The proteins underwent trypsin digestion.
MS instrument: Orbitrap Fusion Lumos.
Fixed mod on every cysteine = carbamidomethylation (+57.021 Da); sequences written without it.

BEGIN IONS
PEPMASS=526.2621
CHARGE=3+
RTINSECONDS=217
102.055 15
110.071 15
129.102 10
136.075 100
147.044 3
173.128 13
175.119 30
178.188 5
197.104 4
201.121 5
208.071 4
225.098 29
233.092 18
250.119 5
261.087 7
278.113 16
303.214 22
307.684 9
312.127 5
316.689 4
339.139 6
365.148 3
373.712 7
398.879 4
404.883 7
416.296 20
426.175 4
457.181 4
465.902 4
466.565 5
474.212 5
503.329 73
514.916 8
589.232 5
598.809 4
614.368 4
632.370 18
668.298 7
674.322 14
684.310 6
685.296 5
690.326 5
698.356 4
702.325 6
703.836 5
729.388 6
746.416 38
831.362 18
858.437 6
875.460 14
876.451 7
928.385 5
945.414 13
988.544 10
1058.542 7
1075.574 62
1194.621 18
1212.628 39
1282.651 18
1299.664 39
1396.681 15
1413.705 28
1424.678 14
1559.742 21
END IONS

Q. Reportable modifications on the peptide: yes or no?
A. No, there is none to report.

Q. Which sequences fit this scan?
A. YNSHSLENESIKR
Match probability: 99%
Alternative assignments: none close

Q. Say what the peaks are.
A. immonium E (102.055), immonium H (110.071), immonium Y (136.075), internal-SL-CO (173.128), y1 (175.119), internal-SH-CO (197.104), internal-SL (201.121), internal-SH (225.098), a2 (250.119), b2-NH3 (261.087), b2 (278.113), y2 (303.214), y5-H2O²⁺ (307.684), internal-SHS (312.127), y5²⁺ (316.689), internal-NSH (339.139), b3 (365.148), y6²⁺ (373.712), y10³⁺ (404.883), y3 (416.296), internal-NSHS (426.175), y4 (503.329), b5 (589.232), y5-H2O (614.368), y5 (632.370), a6 (674.322), b6-H2O (684.310), b6-NH3 (685.296), y12-H2O²⁺ (698.356), b6 (702.325), y6-NH3 (729.388), y6 (746.416), b7 (831.362), y7-NH3 (858.437), y7 (875.460), b8-NH3 (928.385), b8 (945.414), y8 (988.544), y9-NH3 (1058.542), y9 (1075.574), y10-H2O (1194.621), y10 (1212.628), y11-NH3 (1282.651), y11 (1299.664), y12-NH3 (1396.681), y12 (1413.705)